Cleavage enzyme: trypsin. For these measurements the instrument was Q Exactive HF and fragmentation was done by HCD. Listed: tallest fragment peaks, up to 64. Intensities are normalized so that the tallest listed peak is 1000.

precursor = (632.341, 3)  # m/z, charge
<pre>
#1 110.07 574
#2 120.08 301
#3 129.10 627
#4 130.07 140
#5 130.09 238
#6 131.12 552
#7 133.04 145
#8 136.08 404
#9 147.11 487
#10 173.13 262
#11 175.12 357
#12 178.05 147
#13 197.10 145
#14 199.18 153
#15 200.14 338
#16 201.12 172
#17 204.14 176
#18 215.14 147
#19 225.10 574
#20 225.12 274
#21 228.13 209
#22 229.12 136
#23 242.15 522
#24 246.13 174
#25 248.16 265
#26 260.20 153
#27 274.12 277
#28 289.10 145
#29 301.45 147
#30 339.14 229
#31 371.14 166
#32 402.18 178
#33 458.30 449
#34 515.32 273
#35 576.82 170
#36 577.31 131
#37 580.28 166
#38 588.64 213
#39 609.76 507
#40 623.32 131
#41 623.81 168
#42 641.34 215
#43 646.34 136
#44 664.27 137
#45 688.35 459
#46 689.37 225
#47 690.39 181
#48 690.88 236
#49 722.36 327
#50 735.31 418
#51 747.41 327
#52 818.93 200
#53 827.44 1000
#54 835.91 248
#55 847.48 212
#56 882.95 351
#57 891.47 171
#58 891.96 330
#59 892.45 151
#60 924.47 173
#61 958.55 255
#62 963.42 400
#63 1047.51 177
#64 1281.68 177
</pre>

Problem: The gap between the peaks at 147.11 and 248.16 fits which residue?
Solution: The spacing of 101.05 matches threonine (T), whose residue mass is 101.05.

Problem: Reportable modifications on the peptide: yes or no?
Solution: Affirmative: carbamidomethylation on C3 and carbamidomethylation on H7.

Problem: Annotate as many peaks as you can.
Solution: y(14)++ = 827.44, y(1)-H2O = 129.10, immonium H = 110.07, b(2) = 242.15, y(1) = 147.11, y(4) = 458.30, y(15)-NH3++ = 882.95, y(13)++ = 747.41, b(2)-NH3 = 225.12, y(2) = 248.16, y(9) = 958.55, y(1)-NH3 = 130.09, y(12)++ = 690.88, y(11)++ = 641.34, y(14)-NH3++ = 818.93, b(3) = 402.18, y(11) = 1281.68, y(15)++ = 891.47, y(10)++ = 576.82, immonium C(cam) = 133.04

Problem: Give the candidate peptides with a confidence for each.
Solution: IQC[+57.0215]LVEH[+57.0215]ASLTQPLTK, 85% or other, 15%